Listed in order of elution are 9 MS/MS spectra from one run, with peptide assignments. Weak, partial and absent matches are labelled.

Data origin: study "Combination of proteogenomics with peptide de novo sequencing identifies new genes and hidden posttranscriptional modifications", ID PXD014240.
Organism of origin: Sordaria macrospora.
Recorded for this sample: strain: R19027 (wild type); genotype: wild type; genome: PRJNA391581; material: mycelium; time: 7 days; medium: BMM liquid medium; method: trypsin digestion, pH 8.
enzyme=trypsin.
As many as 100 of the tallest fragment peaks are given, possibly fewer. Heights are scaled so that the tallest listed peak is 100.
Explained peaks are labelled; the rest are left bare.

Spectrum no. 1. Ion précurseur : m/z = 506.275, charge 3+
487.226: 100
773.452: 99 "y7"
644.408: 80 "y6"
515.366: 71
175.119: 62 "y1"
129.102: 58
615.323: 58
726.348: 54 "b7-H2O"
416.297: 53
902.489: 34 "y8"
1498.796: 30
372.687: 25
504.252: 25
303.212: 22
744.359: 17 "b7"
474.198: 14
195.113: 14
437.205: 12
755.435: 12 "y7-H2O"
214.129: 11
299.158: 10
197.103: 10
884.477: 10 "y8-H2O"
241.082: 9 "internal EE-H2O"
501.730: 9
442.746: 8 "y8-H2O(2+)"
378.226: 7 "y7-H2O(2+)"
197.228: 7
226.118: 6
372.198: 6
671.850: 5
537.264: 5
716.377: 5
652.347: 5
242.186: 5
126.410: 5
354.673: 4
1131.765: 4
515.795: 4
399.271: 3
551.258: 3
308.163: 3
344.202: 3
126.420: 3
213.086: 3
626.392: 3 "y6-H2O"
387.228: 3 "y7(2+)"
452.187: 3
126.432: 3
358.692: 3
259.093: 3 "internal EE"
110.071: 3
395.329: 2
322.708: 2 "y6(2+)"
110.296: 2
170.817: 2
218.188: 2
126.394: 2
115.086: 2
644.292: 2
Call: M(ox)LPASVEEALTALR
Estimated probability: 60%
Next best: something unlisted 40%
Measured neutral mass: 1515.803 Da

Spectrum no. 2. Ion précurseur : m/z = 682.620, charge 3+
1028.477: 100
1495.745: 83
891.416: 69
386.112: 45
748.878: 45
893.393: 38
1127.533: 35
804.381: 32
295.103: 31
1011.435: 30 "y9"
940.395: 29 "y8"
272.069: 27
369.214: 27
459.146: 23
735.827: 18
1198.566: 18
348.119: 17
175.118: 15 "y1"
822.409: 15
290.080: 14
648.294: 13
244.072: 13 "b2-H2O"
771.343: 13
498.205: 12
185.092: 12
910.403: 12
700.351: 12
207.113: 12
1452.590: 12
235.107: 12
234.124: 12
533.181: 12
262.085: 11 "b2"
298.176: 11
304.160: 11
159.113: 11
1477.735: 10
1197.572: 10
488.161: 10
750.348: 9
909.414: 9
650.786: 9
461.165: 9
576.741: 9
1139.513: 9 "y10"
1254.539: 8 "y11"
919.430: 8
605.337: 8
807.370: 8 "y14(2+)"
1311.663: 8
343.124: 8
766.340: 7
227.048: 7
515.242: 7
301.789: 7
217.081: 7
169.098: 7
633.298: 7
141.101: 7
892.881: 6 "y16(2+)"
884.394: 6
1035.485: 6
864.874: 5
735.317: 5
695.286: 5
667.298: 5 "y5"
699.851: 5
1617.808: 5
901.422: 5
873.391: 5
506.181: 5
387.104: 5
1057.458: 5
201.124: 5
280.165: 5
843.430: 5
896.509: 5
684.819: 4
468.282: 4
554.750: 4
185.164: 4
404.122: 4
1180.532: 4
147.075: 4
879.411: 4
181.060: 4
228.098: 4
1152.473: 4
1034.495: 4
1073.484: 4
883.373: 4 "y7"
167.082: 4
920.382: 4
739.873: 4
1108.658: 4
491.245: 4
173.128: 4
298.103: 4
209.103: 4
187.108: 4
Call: TC(cam)GNN(deam)MLDKAGSEFQC(cam)GR
Estimated probability: 65%
Next best: TC(cam)GN(deam)NMLDKAGSEFQC(cam)GR 15%; something unlisted 20%
Measured neutral mass: 2044.838 Da

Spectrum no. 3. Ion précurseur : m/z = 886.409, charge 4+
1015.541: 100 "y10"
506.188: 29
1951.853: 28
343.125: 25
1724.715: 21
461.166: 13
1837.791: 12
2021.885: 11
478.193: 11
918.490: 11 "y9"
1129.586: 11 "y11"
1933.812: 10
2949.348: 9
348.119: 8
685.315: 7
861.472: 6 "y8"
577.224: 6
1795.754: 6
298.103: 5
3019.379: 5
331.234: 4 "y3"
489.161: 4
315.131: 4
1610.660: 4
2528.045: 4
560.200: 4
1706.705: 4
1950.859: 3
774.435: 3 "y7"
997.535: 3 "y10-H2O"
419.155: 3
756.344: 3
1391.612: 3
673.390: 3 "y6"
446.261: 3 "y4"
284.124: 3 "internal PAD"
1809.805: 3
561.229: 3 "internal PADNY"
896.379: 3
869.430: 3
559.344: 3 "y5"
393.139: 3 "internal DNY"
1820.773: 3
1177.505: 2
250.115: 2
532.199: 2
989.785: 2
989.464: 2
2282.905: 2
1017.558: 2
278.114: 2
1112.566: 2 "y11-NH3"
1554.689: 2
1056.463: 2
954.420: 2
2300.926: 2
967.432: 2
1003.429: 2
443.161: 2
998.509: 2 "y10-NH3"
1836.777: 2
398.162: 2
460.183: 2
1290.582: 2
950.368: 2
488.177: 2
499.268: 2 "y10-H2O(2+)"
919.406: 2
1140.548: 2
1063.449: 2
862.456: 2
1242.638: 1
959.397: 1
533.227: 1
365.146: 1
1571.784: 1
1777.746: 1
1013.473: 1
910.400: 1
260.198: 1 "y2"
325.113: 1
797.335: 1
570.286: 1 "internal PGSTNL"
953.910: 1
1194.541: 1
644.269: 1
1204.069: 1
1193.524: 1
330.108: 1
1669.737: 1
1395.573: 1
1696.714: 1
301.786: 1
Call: (carb)-ADNYAPADNYTLSGHHSNGSANLNPGSTNLDALK
Estimated probability: 25%
Next best: something unlisted 75%
Measured neutral mass: 3541.607 Da

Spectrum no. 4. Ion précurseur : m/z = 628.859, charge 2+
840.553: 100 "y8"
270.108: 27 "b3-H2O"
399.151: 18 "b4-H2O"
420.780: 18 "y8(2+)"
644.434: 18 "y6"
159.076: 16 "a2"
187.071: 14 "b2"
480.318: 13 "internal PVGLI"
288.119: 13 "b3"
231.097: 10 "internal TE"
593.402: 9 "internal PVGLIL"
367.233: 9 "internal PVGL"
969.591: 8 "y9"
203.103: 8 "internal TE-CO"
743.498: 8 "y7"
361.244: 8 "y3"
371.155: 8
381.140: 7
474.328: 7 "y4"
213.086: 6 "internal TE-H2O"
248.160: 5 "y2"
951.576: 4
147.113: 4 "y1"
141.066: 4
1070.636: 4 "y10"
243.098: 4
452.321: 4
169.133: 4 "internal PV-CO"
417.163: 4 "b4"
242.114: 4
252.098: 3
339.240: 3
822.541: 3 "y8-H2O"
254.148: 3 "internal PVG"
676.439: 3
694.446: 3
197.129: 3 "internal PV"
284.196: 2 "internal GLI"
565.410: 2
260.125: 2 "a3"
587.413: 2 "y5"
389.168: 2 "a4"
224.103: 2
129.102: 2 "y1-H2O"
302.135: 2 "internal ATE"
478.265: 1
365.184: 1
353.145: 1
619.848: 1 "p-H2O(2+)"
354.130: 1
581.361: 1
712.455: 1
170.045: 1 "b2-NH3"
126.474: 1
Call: N(deam)ATEPVGLILTK
Estimated probability: 95%
Next best: none
Calculated monoisotopic mass: 1255.7024 Da | Measured neutral mass: 1255.703 Da | Residues the ladder does not order: N1-A2

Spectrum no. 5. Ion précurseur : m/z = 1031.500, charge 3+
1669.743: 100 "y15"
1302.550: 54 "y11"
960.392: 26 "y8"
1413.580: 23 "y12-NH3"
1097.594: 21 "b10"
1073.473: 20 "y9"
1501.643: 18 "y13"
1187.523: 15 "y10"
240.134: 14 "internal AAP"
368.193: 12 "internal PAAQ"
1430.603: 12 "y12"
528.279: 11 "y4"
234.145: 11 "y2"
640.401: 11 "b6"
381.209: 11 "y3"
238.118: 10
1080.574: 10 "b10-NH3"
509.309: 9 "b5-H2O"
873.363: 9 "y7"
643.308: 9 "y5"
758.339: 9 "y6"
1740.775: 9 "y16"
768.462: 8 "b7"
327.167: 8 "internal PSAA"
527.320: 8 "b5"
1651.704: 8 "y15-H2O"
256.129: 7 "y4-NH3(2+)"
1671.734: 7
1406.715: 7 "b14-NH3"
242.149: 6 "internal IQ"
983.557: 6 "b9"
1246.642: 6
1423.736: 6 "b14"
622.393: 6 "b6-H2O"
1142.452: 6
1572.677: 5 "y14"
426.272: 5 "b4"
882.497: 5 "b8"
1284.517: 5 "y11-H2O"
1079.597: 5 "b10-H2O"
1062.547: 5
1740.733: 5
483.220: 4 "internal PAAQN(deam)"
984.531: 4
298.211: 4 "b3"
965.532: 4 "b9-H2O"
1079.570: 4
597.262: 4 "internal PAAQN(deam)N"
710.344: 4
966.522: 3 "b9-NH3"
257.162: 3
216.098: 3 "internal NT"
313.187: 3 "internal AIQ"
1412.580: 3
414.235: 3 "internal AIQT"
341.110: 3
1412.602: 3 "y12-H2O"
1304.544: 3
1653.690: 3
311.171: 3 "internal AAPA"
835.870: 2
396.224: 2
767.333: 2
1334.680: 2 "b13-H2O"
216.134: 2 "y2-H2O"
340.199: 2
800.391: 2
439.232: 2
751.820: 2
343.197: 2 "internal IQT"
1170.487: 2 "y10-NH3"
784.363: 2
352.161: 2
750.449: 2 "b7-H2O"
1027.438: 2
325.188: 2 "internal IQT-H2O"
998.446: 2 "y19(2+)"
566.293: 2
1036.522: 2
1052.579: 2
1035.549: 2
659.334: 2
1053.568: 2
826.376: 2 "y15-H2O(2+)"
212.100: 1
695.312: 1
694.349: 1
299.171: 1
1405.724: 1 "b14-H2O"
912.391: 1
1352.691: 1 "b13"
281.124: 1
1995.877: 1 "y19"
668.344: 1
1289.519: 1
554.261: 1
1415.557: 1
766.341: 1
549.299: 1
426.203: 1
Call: IAIQTLQNTNPSAAPAAQN(deam)NLSDDDFFSK
Estimated probability: 95%
Next best: none
Calculated monoisotopic mass: 3091.4734 Da | Measured neutral mass: 3091.478 Da | Residues the ladder does not order: I1-I3, P11-A13, S28-K29

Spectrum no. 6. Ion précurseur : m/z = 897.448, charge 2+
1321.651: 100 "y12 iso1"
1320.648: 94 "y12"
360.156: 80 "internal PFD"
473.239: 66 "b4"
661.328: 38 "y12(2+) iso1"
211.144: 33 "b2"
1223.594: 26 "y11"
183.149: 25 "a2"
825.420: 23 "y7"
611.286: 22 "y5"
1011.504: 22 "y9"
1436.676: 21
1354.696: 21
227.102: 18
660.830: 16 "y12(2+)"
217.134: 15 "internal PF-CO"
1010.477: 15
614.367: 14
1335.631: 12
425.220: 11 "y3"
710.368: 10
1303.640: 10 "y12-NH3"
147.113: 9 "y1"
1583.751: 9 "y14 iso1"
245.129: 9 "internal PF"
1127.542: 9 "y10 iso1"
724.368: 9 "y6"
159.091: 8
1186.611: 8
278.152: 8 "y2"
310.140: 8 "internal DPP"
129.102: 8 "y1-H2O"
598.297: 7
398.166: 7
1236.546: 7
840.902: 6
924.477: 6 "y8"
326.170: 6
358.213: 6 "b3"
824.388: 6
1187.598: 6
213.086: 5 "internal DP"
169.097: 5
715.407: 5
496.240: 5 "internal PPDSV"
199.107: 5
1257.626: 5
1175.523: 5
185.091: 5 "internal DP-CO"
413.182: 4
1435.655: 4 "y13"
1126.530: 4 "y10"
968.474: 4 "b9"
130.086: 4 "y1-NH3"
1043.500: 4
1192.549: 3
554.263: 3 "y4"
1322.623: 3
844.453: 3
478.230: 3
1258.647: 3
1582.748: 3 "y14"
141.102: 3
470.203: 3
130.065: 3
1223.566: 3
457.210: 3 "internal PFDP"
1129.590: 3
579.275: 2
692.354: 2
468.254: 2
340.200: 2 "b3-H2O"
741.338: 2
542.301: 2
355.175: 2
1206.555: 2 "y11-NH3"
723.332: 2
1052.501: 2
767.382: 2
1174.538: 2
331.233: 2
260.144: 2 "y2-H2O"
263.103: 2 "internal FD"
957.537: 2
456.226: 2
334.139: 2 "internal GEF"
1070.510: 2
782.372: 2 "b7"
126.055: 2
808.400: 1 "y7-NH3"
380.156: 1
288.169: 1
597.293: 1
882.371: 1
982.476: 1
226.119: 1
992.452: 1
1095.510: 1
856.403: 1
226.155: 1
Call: LPFDPPDSVTIGEFMK selected as M+1
Estimated probability: 99%
Next best: none
Calculated monoisotopic mass: 1791.8753 Da | Measured neutral mass: 1792.881 Da (M+1 peak) | Residues the ladder does not order: L1-P2

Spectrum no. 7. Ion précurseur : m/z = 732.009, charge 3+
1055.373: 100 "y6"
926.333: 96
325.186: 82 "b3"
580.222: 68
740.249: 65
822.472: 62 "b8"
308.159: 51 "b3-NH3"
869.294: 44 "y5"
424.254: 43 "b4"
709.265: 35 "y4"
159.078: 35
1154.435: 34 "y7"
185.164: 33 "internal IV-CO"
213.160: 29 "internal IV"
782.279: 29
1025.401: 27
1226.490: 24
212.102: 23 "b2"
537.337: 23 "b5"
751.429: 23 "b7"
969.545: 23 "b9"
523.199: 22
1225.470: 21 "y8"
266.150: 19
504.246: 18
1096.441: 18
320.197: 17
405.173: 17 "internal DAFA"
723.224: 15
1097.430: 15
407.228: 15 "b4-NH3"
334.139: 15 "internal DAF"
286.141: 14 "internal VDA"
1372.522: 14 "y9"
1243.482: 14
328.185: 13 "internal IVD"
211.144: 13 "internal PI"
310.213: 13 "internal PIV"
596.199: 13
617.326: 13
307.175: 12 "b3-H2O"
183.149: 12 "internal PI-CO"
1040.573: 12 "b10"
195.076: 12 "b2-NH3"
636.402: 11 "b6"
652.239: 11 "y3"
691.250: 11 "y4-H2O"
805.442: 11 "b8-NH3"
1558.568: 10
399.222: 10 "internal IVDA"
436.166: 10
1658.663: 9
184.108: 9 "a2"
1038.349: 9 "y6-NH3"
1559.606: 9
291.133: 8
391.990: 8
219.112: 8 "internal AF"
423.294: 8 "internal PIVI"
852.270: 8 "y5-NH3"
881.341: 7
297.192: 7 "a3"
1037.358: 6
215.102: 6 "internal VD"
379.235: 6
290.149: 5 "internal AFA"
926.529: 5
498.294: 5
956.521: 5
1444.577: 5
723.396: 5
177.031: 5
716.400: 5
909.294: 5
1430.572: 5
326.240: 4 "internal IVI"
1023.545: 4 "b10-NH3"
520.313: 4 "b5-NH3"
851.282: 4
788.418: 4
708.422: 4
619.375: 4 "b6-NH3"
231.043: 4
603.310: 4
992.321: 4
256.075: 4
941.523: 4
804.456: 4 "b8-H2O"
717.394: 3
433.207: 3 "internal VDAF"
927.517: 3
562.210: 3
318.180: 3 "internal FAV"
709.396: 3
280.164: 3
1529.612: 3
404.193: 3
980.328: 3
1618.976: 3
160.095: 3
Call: NPIVIVDAFAVWC(cam)GPC(gsh)K
Estimated probability: 90%
Next best: none
Calculated monoisotopic mass: 2193.0057 Da | Measured neutral mass: 2193.005 Da | Residues the ladder does not order: N1-P2, P15-K17

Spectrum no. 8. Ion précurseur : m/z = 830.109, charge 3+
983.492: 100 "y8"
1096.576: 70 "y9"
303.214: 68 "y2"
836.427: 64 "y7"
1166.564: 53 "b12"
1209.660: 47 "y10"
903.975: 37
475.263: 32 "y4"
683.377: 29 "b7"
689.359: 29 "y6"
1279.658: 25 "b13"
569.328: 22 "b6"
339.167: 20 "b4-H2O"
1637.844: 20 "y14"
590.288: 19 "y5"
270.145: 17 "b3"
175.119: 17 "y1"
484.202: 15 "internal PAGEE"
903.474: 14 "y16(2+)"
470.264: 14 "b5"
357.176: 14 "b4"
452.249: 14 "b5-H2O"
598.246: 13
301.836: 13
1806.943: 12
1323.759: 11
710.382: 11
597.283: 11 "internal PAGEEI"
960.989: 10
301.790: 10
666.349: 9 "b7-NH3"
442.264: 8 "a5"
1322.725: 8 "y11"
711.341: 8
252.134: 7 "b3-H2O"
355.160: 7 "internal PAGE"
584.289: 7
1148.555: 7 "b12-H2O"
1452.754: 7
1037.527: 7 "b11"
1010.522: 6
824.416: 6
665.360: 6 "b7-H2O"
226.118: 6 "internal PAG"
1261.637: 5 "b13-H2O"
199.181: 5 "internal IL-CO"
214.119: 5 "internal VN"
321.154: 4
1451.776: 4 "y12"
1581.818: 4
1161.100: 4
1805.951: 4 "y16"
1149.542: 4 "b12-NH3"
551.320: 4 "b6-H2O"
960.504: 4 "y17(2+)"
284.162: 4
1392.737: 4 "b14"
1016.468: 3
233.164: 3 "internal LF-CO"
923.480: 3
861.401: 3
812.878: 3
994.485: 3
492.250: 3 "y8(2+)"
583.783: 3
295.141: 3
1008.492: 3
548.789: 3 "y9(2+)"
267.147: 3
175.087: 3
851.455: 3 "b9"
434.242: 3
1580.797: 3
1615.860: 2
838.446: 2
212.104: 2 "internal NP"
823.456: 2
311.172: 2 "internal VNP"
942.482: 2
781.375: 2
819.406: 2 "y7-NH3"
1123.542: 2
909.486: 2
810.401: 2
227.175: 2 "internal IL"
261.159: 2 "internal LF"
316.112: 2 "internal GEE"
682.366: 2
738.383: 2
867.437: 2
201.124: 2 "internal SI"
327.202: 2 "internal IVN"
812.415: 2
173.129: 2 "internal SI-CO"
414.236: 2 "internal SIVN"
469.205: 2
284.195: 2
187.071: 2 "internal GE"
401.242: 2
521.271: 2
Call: PATSIVNPAGEEILLFFVDGDKR
Estimated probability: 99%
Next best: none
Calculated monoisotopic mass: 2487.3009 Da | Measured neutral mass: 2487.305 Da | Residues the ladder does not order: P1-T3, P8-A9, G10-E11, G20-D21

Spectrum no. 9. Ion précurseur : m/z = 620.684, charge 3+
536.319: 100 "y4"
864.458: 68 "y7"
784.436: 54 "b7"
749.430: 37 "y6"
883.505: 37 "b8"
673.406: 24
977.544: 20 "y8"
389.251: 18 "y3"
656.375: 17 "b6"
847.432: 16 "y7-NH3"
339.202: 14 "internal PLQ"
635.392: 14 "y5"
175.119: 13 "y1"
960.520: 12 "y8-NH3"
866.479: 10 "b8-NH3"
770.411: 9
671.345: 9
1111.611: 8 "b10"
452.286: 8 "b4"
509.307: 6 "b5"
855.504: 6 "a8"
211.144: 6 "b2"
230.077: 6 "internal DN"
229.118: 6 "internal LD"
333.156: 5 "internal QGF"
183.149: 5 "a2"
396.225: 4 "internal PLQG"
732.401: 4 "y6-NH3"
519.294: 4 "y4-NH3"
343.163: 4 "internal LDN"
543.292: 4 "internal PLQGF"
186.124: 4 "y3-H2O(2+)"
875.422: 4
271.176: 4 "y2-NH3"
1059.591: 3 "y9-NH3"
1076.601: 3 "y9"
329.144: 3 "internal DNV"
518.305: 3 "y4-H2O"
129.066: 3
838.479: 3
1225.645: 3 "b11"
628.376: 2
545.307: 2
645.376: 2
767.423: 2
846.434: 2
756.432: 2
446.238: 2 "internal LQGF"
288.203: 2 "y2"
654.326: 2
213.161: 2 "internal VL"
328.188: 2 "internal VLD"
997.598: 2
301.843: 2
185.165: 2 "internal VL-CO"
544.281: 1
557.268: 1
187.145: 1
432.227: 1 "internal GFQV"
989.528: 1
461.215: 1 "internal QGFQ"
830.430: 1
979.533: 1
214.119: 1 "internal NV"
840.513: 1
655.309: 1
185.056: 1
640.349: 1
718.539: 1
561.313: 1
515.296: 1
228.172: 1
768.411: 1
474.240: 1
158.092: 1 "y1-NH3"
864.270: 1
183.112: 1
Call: LPLQGFQVLDNVFTLR
Estimated probability: 98%
Next best: none
Calculated monoisotopic mass: 1859.0305 Da | Measured neutral mass: 1859.030 Da | Residues the ladder does not order: L1-P2, L3-Q4